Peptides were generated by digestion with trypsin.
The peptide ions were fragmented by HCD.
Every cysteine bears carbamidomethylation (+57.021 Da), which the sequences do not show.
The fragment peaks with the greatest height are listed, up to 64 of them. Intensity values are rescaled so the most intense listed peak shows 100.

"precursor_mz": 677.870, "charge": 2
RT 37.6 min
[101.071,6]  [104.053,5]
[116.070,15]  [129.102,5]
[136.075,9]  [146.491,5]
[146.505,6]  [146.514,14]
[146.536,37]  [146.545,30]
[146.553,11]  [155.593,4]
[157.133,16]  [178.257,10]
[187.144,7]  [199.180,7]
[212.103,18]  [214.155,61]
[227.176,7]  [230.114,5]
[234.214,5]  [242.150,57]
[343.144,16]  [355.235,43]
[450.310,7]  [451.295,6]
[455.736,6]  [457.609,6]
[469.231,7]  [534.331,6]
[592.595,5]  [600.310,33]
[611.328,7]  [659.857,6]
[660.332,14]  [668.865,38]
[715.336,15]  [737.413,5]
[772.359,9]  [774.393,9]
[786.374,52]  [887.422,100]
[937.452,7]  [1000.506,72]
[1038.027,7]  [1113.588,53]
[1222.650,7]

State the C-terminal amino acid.
Proline (P)

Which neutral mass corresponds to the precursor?
A neutral mass of 1353.725 Da follows from (m/z − 1.00728) × 2.

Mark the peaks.
116.070: y1 +P
230.114: y2 +N
600.310: y5 +DRV
715.336: y6 +D
786.374: y7 +A
887.422: y8 +T
1000.506: y9 +L
1113.588: y10 +L
242.150: b2 +QL
355.235: b3 +L
212.103: y2-H2O
450.310: b4-H2O
451.295: b4-NH3
737.413: b7-H2O
1222.650: b11-NH3
611.328: b11-H2O++
101.071: a1
214.155: a2
668.865: precursor-H2O++
199.180: int. LL-CO
227.176: int. LL

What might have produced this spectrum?
1. QLLLTADDRVNP - 0.99

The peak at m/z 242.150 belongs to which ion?
Identity of m/z 242.150: b2 - the first 2 residues (QL), charge 1+.

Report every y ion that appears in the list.
y1, y2, y5, y6, y7, y8, y9 and y10.

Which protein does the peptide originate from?
Fructose-bisphosphate aldolase A (ALDOA, P00883, Oryctolagus cuniculus), residues 61 to 72 (not unique: other genes encoding it, 1).

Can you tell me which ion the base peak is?
That's y8 at m/z 887.422, in other words the last 8 residues (TADDRVNP), charge 1+.